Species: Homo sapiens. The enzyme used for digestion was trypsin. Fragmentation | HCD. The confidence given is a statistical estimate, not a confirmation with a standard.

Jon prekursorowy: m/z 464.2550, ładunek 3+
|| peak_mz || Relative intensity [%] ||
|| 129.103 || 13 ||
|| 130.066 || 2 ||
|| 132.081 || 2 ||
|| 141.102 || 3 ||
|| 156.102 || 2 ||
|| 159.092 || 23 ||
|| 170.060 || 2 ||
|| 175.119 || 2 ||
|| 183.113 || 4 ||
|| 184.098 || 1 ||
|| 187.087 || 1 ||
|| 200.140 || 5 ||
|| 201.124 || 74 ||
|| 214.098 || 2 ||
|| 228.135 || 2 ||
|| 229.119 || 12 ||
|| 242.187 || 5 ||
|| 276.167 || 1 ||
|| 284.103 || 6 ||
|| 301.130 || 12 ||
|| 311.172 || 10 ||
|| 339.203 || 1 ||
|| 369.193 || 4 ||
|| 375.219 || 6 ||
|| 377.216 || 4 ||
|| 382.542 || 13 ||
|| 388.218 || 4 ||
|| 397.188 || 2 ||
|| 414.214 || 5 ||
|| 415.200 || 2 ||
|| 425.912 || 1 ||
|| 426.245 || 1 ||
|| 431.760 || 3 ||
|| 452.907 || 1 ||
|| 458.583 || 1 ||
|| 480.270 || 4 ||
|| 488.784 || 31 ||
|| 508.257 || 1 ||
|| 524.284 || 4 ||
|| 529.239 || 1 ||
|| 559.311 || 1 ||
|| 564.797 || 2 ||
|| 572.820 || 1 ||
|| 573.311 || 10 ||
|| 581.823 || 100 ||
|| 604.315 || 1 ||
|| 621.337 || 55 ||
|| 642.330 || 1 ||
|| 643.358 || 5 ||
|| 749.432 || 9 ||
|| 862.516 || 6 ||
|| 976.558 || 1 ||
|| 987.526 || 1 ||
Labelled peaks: 175.119 [y1] | 276.167 [y2] | 377.216 [y3] | 524.284 [y4] | 621.337 [y5] | 311.172 [y5++] | 749.432 [y6] | 375.219 [y6++] | 862.516 [y7] | 431.760 [y7++] | 976.558 [y8] | 488.784 [y8++] | 581.823 [y9++] | 388.218 [y9+++] | 425.912 [y10+++] | 229.119 [b2] | 415.200 [b3] | 529.239 [b4] | 642.330 [b5] | 604.315 [y5-NH3] | 480.270 [y8-NH3++] | 572.820 [y9-H2O++] | 573.311 [y9-NH3++] | 397.188 [b3-H2O] | 201.124 [a2] | 458.583 [precursor-NH3+++] | 200.140 [internal NL-CO] | 228.135 [internal NL] | 242.187 [internal LK] | 301.130 [internal WN] | 414.214 [internal LWN] | 159.092 [imm W] | 426.245 [y10+++ 13C]
Putative peptide: N[+0.9840]LWNLKPFTTR
Reliability: firm, 99%
Competing matches: n/a
Elemental formula: C65H99N17O17 | Matched intensity: 86% | Bonds covered: 10 of 10 | Protein match: Signal transducer and activator of transcription 5A (STAT5A, P42229) | Taxon: Homo sapiens | Measured neutral mass: 1389.743 Da | Order not fixed by the main ion series: none